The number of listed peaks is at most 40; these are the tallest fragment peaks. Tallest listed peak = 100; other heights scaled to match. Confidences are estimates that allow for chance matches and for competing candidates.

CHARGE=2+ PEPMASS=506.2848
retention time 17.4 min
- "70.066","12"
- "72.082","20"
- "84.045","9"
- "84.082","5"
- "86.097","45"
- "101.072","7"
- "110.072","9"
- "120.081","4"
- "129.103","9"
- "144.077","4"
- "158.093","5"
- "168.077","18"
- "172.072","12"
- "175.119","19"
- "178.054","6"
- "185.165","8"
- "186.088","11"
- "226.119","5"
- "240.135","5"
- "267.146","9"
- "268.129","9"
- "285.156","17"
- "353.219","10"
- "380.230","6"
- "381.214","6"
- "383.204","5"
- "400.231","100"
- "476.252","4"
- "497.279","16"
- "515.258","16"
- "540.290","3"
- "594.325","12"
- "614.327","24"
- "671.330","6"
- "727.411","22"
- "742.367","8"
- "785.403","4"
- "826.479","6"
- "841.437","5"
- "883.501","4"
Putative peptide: QGVIVDPQR (prob. 99%)
Molecular formula: C43H74N14O14 | Error: +4.1 ppm | Intensity explained: 80% | Bond coverage: 7 of 8 | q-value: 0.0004 | Protein match: Glycine--tRNA ligase beta subunit (glyS, A0A0S4KTQ3) | Protein's organism: Candidatus Nitrospira | Order taken from the database: P7-Q8
Identified fragments: 175.119: y1 +R, 400.231: y3 +PQ, 515.258: y4 +D, 614.327: y5 +V, 727.411: y6 +I, 826.479: y7 +V, 883.501: y8 +G, 186.088: b2 +QG, 285.156: b3 +V, 383.204: y3-NH3, 168.077: b2-H2O, 267.146: b3-H2O, 268.129: b3-NH3, 380.230: b4-H2O, 381.214: b4-NH3, 594.325: b6-H2O, 101.072: a1, 158.093: a2, 497.279: prec-H2O++, 226.119: internal-PQ, 70.066: imm P, 72.082: imm V, 84.045: imm Q-NH3, 86.097: imm L/I

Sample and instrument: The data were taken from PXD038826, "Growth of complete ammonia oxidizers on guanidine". Source organism: Candidatus Nitrospira inopinata. Proteolysis was carried out with trypsin. Fragmentation: HCD; instrument: Q Exactive HF.